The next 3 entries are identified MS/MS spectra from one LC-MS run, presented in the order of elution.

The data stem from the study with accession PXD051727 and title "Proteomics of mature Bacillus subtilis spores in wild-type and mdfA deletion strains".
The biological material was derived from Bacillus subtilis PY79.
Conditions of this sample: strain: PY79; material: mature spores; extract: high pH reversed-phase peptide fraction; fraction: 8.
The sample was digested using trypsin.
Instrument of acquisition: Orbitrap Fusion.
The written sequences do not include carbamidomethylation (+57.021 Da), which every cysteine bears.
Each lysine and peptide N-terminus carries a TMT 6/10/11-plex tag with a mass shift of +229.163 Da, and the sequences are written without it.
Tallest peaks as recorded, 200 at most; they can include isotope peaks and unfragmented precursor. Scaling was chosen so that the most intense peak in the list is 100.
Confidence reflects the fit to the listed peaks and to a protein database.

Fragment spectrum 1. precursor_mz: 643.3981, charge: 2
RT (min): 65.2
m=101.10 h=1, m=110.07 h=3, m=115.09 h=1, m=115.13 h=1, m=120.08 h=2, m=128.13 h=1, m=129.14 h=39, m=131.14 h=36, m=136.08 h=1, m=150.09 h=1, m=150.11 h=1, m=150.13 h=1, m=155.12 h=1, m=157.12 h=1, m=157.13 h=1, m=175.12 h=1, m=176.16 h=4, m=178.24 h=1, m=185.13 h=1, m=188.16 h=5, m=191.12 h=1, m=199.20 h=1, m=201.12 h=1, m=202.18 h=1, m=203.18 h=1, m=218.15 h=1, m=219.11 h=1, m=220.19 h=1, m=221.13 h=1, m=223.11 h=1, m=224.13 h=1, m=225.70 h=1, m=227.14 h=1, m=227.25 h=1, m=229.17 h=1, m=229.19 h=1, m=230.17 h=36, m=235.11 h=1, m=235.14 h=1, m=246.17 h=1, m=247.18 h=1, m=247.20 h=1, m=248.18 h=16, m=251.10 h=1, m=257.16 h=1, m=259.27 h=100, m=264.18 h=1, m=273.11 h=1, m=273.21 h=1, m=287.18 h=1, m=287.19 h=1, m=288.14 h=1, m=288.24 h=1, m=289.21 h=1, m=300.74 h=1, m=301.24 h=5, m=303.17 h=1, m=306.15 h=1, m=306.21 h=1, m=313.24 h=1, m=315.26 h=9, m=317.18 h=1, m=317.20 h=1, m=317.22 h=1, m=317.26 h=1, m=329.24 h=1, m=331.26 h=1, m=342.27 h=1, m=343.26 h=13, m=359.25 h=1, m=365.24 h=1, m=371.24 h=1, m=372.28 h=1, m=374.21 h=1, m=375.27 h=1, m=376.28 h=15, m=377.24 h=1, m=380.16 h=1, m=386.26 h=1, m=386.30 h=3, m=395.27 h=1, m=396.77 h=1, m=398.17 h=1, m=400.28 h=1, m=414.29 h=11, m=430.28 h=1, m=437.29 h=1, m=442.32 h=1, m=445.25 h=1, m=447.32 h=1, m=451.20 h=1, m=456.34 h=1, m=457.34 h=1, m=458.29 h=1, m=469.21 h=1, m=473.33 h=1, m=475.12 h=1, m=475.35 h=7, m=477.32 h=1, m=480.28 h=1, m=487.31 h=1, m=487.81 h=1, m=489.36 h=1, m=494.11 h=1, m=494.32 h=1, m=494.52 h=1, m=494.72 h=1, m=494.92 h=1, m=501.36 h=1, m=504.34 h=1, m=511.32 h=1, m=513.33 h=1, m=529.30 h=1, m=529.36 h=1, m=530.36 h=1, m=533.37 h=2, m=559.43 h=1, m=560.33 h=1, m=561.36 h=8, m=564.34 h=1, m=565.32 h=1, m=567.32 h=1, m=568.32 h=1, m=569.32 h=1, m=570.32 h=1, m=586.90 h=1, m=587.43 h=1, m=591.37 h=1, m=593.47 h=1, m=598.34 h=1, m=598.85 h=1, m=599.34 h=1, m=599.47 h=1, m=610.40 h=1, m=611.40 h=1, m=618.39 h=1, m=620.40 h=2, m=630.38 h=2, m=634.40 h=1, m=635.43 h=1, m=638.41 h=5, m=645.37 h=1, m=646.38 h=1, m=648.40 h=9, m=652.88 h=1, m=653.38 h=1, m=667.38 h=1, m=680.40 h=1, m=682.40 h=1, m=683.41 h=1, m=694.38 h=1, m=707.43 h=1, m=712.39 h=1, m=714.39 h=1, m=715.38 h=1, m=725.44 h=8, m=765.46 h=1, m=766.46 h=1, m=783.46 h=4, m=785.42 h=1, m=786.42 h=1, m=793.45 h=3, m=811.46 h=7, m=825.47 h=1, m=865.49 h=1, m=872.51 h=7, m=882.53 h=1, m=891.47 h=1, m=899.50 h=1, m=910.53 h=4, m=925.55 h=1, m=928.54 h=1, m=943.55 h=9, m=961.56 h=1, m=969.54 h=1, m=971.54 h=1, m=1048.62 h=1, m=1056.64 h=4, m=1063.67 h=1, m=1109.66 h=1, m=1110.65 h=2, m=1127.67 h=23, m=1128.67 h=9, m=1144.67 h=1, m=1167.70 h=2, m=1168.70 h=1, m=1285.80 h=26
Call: LAFSYVK (99%)
Formula: C57[13C]8H102N10[15N]2O14 | Matched intensity: 53% | Bonds covered: 6 of 6 | Taxon: Bacillus subtilis
Identified fragments:
ion	m/z
y1+	376.28
y2+	475.35
y3+	638.41
y4+	725.44
y5+	872.51
y6+	943.55
b1+	343.26
b2+	414.29
b3+	561.36
b4+	648.40
b5+	811.46
b6+	910.53
y1-NH3+	359.25
y3-H2O+	620.40
y4-H2O+	707.43
y6-H2O+	925.55
b4-H2O+	630.38
b5-H2O+	793.45
a1+	315.26
a2+	386.30
a3+	533.37
a5+	783.46
a6+	882.53
parent-H2O++	634.40
parent+	1285.80
internal-AFS-H2O	288.14
internal-AFS	306.15
internal-FSY-H2O	380.16
internal-FSY	398.17
internal-AFSY	469.21
immonium F	120.08
immonium Y	136.08
intact tag	230.17
reporter	128.13
reporter	129.14
reporter	131.14

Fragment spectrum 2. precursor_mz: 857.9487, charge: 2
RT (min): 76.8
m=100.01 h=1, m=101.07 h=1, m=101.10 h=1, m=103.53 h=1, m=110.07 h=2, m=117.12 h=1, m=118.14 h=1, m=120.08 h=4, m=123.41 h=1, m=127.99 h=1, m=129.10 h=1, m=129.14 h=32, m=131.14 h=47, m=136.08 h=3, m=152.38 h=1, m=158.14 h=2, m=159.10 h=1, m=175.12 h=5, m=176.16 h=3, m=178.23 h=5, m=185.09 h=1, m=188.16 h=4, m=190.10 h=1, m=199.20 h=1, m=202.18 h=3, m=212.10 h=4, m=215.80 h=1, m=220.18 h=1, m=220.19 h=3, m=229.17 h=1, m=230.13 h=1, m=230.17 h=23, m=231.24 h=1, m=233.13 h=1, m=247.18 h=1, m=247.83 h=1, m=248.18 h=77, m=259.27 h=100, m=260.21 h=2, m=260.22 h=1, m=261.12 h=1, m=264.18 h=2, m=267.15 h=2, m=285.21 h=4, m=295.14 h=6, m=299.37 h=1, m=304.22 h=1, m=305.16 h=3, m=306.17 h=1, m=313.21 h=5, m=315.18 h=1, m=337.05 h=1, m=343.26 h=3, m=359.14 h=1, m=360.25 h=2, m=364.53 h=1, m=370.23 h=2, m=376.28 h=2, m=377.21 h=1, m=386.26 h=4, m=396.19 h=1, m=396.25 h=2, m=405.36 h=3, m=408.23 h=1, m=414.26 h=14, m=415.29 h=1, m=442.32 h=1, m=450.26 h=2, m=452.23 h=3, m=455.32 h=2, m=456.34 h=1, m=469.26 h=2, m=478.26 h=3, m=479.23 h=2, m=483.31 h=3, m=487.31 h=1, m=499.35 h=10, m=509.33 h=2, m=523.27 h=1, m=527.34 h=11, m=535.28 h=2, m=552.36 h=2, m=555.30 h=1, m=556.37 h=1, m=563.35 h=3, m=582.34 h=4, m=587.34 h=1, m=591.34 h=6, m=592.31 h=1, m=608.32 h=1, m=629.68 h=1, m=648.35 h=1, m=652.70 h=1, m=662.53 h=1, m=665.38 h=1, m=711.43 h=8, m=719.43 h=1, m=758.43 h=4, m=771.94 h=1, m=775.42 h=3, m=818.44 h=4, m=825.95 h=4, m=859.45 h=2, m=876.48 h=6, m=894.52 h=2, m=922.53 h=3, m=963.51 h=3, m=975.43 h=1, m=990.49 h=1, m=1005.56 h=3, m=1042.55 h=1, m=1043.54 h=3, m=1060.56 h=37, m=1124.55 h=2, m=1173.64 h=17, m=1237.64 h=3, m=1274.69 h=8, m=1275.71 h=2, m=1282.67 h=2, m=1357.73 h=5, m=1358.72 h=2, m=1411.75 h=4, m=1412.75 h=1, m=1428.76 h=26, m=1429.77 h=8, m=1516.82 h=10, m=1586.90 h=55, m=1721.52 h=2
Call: M[+15.9949]TIPSPNM[+15.9949]LFFR (90%)
Formula: C75[13C]4H124N17[15N]O20S2 | Matched intensity: 36% | Bonds covered: 7 of 11 | Taxon: Bacillus subtilis
Identified fragments:
ion	m/z
y1+	175.12
y3+	469.26
y4+	582.34
y9+	1124.55
y10+	1237.64
b1+	377.21
b2+	478.26
b3+	591.34
b5+	775.42
y2-NH3+	305.16
y3-NH3+	452.23
y5-CH4SO+	665.38
y7-CH4SO+	876.48
y8-CH4SO+	963.51
y9-CH4SO+	1060.56
y10-CH4SO+	1173.64
y11-CH4SO+	1274.69
b2-CH4SO+	414.26
b3-CH4SO+	527.34
b5-CH4SO+	711.43
b7-CH4SO+	922.53
a2+	450.26
a3+	563.35
parent-CH4SO++	825.95
immonium F	120.08
intact tag	230.17
reporter	129.14
reporter	131.14
y11-CH4SO+ 13C	1275.71

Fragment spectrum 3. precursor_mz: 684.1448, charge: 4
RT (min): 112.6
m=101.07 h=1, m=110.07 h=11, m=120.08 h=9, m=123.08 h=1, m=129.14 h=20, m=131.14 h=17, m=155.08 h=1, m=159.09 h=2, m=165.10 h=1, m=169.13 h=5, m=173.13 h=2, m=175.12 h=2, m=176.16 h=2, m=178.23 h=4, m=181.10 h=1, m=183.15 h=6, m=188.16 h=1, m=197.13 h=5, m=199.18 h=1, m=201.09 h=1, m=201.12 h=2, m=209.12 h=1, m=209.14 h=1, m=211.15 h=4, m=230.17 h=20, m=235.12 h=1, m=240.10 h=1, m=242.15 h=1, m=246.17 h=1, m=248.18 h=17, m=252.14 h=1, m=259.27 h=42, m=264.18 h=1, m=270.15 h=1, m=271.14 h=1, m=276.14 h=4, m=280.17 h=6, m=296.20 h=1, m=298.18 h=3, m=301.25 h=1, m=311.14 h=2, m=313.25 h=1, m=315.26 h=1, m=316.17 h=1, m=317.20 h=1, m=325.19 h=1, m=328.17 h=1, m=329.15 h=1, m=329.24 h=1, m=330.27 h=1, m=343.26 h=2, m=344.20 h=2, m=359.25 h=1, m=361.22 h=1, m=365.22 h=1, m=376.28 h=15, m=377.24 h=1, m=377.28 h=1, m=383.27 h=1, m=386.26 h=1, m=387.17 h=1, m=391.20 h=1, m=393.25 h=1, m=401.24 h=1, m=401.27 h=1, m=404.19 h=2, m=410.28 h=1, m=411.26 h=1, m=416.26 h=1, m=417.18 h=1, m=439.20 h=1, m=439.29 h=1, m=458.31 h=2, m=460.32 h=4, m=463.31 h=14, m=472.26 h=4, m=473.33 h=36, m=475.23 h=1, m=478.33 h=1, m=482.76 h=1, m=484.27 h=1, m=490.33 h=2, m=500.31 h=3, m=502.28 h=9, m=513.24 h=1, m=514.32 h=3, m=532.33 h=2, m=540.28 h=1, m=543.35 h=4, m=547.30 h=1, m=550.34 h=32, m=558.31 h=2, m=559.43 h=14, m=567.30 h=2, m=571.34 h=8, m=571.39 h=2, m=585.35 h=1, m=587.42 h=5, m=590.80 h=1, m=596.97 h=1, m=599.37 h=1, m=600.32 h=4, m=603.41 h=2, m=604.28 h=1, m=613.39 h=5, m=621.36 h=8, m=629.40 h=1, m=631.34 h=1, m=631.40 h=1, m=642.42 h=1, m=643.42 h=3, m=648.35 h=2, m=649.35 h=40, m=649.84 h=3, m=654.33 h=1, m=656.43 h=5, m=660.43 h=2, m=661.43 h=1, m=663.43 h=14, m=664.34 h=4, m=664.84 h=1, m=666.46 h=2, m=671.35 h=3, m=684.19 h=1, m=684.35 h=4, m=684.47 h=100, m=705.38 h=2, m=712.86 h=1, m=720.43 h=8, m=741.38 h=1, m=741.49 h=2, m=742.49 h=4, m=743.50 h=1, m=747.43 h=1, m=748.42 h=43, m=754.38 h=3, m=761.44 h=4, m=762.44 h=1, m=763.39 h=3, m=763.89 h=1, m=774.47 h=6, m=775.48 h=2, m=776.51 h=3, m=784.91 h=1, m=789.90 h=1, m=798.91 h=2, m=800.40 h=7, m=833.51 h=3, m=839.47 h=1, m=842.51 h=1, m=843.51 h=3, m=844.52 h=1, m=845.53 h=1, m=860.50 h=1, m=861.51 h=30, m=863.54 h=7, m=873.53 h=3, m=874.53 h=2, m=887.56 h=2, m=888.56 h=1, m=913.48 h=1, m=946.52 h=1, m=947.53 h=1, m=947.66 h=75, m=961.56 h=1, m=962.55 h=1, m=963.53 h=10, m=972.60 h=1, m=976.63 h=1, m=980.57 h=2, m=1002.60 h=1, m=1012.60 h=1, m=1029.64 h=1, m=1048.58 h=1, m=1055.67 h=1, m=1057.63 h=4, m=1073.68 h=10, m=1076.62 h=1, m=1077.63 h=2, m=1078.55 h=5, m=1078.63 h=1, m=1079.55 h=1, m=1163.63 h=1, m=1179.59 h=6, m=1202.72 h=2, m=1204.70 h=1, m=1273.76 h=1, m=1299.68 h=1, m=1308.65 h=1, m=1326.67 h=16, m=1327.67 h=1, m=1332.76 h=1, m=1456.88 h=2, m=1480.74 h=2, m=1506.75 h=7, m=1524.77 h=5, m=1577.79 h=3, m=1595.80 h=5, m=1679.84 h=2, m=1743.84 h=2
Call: GGGTFVLPVFQQAEPLSLLSSK (99%)
Formula: C121[13C]8H207N27[15N]2O35 | Matched intensity: 37% | Bonds covered: 18 of 21 | Taxon: Bacillus subtilis
Identified fragments:
ion	m/z
y1+	376.28
y2+	463.31
y3+	550.34
y4+	663.43
y5+	776.51
y6+	863.54
y7+	976.63
y8+	1073.68
y9+	1202.72
y10+	1273.76
b3+	401.24
b4+	502.28
b5+	649.35
b6+	748.42
b7+	861.51
b9+	1057.63
b10+	1204.70
b11+	1332.76
y1-NH3+	359.25
y3-H2O+	532.33
y6-H2O+	845.53
y8-H2O+	1055.67
b4-H2O+	484.27
b5-H2O+	631.34
a5+	621.36
a6+	720.43
a7+	833.51
a9+	1029.64
internal-PLS-H2O	280.17
internal-PLS	298.18
internal-QAE-H2O	311.14
internal-QQA	328.17
internal-QAE	329.15
internal-PVF	344.20
internal-FQQ	404.19
internal-PLSL	411.26
internal-PVFQ	472.26
internal-FQQA	475.23
internal-PVFQQ	600.32
internal-PVFQQA	671.35
immonium Q	101.07
immonium F	120.08
intact tag	230.17
reporter	129.14
reporter	131.14
y1+ 13C	377.28